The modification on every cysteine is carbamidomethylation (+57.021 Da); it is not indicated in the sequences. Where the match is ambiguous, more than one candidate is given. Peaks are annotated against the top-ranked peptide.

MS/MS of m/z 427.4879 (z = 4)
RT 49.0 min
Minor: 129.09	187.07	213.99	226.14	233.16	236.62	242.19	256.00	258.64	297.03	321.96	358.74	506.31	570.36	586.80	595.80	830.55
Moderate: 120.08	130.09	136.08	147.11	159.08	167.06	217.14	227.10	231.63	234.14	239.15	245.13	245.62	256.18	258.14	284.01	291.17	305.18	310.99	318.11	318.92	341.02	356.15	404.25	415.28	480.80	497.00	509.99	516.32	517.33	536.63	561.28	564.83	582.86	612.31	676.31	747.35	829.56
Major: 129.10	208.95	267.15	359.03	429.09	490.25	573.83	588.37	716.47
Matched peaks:
y1-18: 129.10
y1-17: 130.09
y1: 147.11
internal SA: 159.08
internal AD: 187.07
internal ML-28: 217.14
y2: 234.14
b4-18^2: 236.62
b2-17: 239.15
internal LK: 242.19
internal ML: 245.13
b4^2: 245.62
b2: 256.18
y3: 291.17
internal DAM: 318.11
y7^2: 358.74
y4: 404.25
y8^2: 415.28
y9^2: 480.80
b4: 490.25
y10^2: 516.32
y5: 517.33
y15^3: 536.63
b5: 561.28
y11-18^2: 564.83
y6-18: 570.36
y11^2: 573.83
b11-18^2: 586.80
y6: 588.37
b11^2: 595.80
b6-64: 612.31
b6: 676.31
y7: 716.47
b7: 747.35
y8: 829.56
Peptide call: VRM[Oxidation]SADAMLKALLGSK
Match probability: 99%
Elemental formula: C72H131N21O22S2; Calculated mass: 1705.9219 Da; Precursor mass error: +0.3 ppm; Intensity explained: 55%; Protein: Troponin I, fast skeletal muscle (TNNI2, P48788)

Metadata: The sample comes from Homo sapiens. Proteins were digested with trypsin. Fragmentation = HCD.